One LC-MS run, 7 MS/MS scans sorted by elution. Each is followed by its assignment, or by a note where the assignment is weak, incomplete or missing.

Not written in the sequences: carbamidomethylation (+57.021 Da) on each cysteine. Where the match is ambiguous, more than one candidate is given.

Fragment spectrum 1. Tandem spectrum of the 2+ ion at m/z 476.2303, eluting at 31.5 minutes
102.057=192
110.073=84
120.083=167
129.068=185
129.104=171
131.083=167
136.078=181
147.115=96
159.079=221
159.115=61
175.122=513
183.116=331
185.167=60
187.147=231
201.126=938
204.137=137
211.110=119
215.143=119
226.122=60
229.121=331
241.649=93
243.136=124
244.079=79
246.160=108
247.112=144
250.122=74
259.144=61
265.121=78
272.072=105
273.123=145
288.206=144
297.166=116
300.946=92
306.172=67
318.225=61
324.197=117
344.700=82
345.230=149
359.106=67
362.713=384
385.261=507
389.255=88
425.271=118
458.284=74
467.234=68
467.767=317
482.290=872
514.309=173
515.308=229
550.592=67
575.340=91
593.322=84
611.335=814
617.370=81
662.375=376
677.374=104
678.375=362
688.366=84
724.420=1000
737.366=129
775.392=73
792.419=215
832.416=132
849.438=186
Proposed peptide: ECSVMVAR
Match confidence: very likely
Molecular formula: C37H66N12O13S2
Monoisotopic mass: 950.4314 Da
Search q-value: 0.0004
Precursor neutral mass: 950.446 Da
Matched peaks:
y1	175.12
y2	246.16
y3	345.23
y5	575.34
y6	662.38
b2-18	272.07
b3-18	359.11
a1	102.06
Likely interfering peptide: TGNYEPIR, 2+, precursor 475.25. Ions: b2 159.08, b3 273.12, y2 288.21, y3 385.26, y4 514.31, y5 677.37

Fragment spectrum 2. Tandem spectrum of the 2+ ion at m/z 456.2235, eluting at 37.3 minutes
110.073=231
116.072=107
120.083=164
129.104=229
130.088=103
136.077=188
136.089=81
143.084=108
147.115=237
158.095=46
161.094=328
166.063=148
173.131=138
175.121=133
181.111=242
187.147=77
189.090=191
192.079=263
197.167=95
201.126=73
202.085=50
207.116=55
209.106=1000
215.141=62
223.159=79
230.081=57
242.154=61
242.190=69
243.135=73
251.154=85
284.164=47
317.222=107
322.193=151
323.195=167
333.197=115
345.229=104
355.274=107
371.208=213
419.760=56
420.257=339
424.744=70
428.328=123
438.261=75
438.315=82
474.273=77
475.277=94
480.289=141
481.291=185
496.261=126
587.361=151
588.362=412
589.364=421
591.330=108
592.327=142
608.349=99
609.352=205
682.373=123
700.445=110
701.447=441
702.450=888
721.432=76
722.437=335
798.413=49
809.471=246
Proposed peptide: NDSVYWK
Match confidence: very likely
Molecular formula: C42H58N10O13
Monoisotopic mass: 910.4185 Da
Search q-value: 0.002
From protein: Nucleoid-associated protein (RAK27_17020, A0AAW9JXP6)
Precursor neutral mass: 910.432 Da
Matched peaks:
y1	147.12
y2	333.20
y3	496.26
b2	230.08
y1-17	130.09
a2	202.09
Imm-Y	136.08

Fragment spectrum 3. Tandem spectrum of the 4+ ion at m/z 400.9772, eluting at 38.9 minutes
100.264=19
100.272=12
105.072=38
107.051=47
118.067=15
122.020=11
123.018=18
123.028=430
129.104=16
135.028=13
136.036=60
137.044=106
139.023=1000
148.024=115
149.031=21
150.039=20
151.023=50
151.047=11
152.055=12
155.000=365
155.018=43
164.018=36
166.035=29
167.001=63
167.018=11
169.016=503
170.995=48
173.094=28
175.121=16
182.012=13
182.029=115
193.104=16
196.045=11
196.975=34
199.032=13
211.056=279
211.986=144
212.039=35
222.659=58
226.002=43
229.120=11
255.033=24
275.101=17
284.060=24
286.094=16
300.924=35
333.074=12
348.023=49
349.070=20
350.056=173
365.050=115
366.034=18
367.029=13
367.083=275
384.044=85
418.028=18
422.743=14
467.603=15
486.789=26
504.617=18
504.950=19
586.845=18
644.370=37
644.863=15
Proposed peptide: AEIDSLKVEGDLRR
Match confidence: toss-up
Not ruled out: AEIDSIKVEGDLRR [toss-up]
The I/L forms fit the peaks equally well.
Precursor neutral mass: 1599.880 Da
Matched peaks, taking the likeliest candidate:
y1	175.12
y3^2+	222.66
y7^2+	422.74
y8^2+	486.79
y10^2+	586.85
y11^2+	644.37
y12^3+	467.60
a2	173.09

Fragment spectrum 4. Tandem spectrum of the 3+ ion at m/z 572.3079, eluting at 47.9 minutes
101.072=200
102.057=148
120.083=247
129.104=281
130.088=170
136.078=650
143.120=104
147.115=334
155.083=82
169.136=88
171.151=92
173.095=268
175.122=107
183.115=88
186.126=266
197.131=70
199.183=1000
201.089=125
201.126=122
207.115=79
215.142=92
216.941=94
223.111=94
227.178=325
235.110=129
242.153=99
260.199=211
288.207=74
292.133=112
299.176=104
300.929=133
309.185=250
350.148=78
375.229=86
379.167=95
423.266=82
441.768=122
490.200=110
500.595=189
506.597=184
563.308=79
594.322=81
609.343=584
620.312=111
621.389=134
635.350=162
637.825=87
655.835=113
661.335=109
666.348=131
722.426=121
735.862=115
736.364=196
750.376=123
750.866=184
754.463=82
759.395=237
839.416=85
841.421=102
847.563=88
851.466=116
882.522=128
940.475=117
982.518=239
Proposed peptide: LIQSYQMELPHDLK
Match confidence: near certain
Molecular formula: C77H123N19O23S
Monoisotopic mass: 1713.8760 Da
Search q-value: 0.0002
From protein: Phosphotransferase family protein (RAK27_15640, A0AAW9JWT1)
Precursor neutral mass: 1713.902 Da
Matched peaks:
y1	147.12
y2	260.20
y3	375.23
y5	609.34
y6	722.43
y7	851.47
y8	982.52
b2	227.18
y1-18	129.10
y1-17	130.09
y12-18^2+	735.86
y12-17^2+	736.36
a2	199.18
int(PHD)	350.15
int(QSY)	379.17
Imm-Q	101.07
Imm-E	102.06
Imm-Y	136.08

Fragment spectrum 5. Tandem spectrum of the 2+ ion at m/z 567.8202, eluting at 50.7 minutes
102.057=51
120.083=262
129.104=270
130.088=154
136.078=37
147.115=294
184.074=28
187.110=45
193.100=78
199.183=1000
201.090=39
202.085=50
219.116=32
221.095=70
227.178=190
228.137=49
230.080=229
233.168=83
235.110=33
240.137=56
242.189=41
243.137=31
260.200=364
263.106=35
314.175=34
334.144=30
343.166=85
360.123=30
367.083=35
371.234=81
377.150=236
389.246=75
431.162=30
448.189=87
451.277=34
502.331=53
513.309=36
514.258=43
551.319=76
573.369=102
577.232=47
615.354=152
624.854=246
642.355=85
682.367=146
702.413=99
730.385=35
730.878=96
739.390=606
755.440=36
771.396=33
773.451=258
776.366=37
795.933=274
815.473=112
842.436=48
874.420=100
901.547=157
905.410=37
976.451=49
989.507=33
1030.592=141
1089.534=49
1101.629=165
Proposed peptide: GYVSLPELTR
Match confidence: very likely
Molecular formula: C51H83N13O16
Monoisotopic mass: 1133.6081 Da
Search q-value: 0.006
Precursor neutral mass: 1133.626 Da
Matched peaks:
y3	389.25
y5	615.35
y7	815.47
b2	221.10
y3-18	371.23
a2	193.10
Imm-Y	136.08

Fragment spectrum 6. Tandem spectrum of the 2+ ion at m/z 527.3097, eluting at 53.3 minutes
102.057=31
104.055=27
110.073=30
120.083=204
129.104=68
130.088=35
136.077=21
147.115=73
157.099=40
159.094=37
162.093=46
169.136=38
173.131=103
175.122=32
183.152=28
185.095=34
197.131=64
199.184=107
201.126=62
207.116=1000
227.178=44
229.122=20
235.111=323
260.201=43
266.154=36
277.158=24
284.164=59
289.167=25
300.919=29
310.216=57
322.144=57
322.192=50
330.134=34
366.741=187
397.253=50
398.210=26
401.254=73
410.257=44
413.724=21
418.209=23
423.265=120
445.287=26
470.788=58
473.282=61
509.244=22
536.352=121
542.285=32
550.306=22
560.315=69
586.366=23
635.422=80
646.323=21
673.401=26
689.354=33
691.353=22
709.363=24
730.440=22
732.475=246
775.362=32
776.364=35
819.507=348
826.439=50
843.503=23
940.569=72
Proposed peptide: SFSPVIYLK
Match confidence: near certain
Molecular formula: C52H80N10O13
Monoisotopic mass: 1052.5906 Da
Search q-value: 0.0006
From protein: Shikimate kinase (aroK, A0AAW9JY74)
Precursor neutral mass: 1052.605 Da
Matched peaks:
y1	147.12
y2	260.20
y3	423.27
y4	536.35
y5	635.42
y6	732.48
y6^2+	366.74
y7	819.51
y7^2+	410.26
b2	235.11
b3	322.14
y1-18	129.10
y1-17	130.09
y7-18^2+	401.25
a2	207.12
int(SP-28)	157.10
int(PV-28)	169.14
int(SP)	185.10
int(PV)	197.13
int(SPV-18)	266.15
int(IY)	277.16
int(SPV)	284.16
int(PVI)	310.22
int(SPVI)	397.25
int(PVIY)	473.28
int(PVIYL)	586.37
Imm-F	120.08
Imm-Y	136.08

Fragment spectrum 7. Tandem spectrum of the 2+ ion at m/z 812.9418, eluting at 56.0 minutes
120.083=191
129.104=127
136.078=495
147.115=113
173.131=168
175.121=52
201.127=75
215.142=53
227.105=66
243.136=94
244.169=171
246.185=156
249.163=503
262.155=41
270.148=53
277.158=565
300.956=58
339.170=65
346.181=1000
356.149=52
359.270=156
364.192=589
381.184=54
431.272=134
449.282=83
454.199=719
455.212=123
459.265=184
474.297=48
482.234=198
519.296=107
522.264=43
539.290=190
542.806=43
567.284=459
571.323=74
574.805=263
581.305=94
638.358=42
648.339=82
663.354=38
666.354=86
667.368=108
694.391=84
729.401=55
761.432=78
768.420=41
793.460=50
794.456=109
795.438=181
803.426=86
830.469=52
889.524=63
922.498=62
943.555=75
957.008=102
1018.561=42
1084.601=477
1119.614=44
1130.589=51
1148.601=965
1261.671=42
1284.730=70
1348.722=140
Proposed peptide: YLSIPEEVLVTSM(ox)K
Match confidence: near certain
Molecular formula: C73H121N15O24S
Monoisotopic mass: 1623.8430 Da
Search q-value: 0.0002
From protein: Glycine--tRNA ligase beta subunit (glyS, A0AAW9K0B3)
Precursor neutral mass: 1623.869 Da
Matched peaks:
y1	147.12
y3	381.18
y4	482.23
y5	581.31
y6	694.39
y7	793.46
y8	922.50
y10	1148.60
y10^2+	574.81
y12	1348.72
b2	277.16
b3	364.19
y1-18	129.10
y10-64	1084.60
y10-18	1130.59
y10-64^2+	542.81
y12-64	1284.73
y12-17^2+	666.35
b3-18	346.18
b4-18	459.27
a2	249.16
int(LS-28)	173.13
int(LS)	201.13
int(PE)	227.11
int(PEE)	356.15
Imm-Y	136.08

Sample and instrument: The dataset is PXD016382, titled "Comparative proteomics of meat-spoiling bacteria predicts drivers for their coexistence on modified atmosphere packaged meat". Experimental condition: material: bacterial cells; medium: meat simulation medium; time: exponential growth phase. Proteins were cut into peptides with trypsin. Fragmentation was carried out by HCD, with Q Exactive HF-X as the instrument.